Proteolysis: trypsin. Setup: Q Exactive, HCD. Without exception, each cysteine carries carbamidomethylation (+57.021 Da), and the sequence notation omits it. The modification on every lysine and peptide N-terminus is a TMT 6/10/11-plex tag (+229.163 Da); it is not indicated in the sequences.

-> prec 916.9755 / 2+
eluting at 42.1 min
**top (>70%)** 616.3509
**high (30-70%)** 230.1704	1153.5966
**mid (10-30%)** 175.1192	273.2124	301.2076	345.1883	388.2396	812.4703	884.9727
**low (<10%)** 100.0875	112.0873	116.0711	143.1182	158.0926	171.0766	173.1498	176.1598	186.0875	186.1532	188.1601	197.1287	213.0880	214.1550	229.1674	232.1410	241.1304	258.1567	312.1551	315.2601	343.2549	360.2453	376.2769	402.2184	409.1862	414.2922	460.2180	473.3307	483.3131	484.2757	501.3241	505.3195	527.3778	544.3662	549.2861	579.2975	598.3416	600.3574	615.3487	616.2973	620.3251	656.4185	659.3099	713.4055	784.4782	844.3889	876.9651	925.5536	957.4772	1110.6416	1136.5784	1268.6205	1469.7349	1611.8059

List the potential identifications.
1. ASLDPVLGQAQDSM(ox)R (0.99)

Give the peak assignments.
112.0873: imm(R-NH3), 158.0926: y1-NH3, 175.1192: y1, 186.0875: int GQ, 197.1287: int PV, 213.0880: int DP, 230.1704: whole tag, 258.1567: y2-CH4SO, 273.2124: a1, 301.2076: b1, 312.1551: int DPV, 345.1883: y3-CH4SO, 360.2453: a2, 388.2396: b2, 409.1862: y3, 460.2180: y4-CH4SO, 473.3307: a3, 483.3131: b3-H2O, 501.3241: b3, 598.3416: b4-H2O, 616.3509: b4, 659.3099: y6-CH4SO, 713.4055: b5, 784.4782: a6, 812.4703: b6, 844.3889: y8-CH4SO, 884.9727: precursor-CH4SO^2, 925.5536: b7, 957.4772: y9-CH4SO, 1110.6416: b9, 1153.5966: y11-CH4SO, 1268.6205: y12-CH4SO

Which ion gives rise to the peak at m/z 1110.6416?
mz=1110.6416; ion=b9; description=the first 9 residues (ASLDPVLGQ), charge 1+